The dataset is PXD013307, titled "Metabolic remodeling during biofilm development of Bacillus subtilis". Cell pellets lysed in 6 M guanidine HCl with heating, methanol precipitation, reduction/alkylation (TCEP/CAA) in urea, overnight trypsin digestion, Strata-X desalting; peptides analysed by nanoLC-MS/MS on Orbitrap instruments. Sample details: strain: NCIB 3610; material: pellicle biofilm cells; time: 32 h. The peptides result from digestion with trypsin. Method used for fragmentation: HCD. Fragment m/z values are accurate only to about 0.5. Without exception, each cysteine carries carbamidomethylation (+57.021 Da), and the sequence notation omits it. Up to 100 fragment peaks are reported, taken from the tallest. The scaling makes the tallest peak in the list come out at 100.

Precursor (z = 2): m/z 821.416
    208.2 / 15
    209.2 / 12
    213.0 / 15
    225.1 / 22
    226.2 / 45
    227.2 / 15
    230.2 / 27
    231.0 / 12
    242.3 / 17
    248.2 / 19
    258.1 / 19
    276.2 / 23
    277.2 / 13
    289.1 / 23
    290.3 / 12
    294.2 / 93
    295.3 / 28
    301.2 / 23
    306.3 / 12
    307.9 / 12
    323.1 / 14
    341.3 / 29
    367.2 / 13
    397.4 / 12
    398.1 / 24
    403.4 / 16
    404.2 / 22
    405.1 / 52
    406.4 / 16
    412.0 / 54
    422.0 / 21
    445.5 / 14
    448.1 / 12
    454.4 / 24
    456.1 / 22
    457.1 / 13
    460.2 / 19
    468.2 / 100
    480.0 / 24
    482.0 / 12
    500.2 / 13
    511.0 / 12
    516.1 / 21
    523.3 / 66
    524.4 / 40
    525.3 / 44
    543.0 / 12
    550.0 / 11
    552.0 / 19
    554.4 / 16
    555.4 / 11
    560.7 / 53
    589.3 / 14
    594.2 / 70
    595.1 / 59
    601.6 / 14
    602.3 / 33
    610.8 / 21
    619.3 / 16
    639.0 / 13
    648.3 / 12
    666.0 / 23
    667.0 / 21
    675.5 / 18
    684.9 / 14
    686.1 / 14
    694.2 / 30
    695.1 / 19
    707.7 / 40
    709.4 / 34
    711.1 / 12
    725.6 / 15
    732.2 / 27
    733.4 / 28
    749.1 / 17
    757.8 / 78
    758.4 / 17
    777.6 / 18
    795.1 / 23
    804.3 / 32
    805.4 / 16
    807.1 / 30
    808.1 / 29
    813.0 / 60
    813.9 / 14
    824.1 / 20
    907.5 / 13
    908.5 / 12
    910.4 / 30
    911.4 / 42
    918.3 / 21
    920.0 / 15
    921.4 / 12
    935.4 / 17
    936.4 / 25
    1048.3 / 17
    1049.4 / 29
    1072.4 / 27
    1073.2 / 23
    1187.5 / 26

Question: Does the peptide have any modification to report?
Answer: None.

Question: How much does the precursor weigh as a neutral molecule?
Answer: Result 1640.817 Da; calc: (m/z − 1.00728) × 2.

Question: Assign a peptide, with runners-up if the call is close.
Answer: KPDDDGGHLIATQFK (confident)

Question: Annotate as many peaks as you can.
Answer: 208.2 b(2)-H2O | 226.2 b(2) | 276.2 y(2)-H2O | 294.2 y(2) | 323.1 b(3)-H2O | 341.3 b(3) | 404.2 y(3)-H2O | 412.0 b(8) 2+ | 456.1 b(4) | 468.2 b(9) 2+ | 523.3 y(4) | 594.2 y(5) | 707.7 y(6) | 757.8 y(14) 2+ | 804.3 b(8)-H2O | 805.4 b(8)-H2O 13C | 935.4 b(9)

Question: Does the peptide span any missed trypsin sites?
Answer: No, none.

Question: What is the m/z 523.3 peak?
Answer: Assignment for m/z 523.3: y(4), i.e. the last 4 residues (TQFK), charge 1+.